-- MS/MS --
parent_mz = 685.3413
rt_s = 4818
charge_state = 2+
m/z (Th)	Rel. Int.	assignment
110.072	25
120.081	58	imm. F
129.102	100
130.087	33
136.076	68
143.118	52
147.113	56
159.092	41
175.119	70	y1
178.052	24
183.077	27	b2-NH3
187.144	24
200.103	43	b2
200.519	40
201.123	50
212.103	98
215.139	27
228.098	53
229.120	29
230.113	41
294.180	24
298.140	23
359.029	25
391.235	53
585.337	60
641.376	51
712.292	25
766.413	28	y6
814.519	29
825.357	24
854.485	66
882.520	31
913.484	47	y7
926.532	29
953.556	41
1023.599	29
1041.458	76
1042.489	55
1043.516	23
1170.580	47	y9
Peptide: AQQEFTTEFLR (fairly confident, 90%)
PTMs: none; Calculated mass: 1368.6674 Da; Precursor mass error: +0.5 ppm; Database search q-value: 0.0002; Source protein: Secretory carrier-associated membrane protein (GEV33_006541, A0A8J6LE32); Organism: Tenebrio molitor; Observed mass: 1368.668 Da

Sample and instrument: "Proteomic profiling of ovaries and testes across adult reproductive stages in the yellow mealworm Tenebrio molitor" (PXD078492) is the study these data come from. Organism: Tenebrio molitor. Experimental condition: material: ovary; time: 1 days post-eclosion. Digested with trypsin. Acquisition details: instrument Q Exactive HF, fragmentation HCD.